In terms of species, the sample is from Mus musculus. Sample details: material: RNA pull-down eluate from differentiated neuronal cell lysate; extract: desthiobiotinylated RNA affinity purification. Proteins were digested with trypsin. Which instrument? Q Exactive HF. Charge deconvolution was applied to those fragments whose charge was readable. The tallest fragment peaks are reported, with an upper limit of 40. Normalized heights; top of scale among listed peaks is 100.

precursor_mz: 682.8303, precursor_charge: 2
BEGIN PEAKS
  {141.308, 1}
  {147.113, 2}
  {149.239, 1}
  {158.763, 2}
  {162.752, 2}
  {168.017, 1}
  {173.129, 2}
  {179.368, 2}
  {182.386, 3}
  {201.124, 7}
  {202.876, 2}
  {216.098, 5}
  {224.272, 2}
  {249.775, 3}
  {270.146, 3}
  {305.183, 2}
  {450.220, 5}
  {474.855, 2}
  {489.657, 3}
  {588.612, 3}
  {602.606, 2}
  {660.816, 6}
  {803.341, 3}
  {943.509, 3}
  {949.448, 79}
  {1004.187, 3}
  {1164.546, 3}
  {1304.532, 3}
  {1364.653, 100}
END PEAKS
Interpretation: LSSQPSTDVSTDK
Confidence: very likely
Formula: C55H93N15O25
Calculated monoisotopic mass: 1363.6467 Da
Error: -0.5 ppm
Share of listed intensity explained: 79%
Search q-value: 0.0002
Protein's organism: Mus musculus
Order not fixed by the main ion series: L1-S2, S3-Q4, P5-V9, S10-D12
Peaks accounted for: {"y1": 147.113, "a2": 173.129, "b2": 201.124, "b3-18": 270.146, "y4": 450.220, "y9": 949.448, "y11": 1164.546, "p": 1364.653}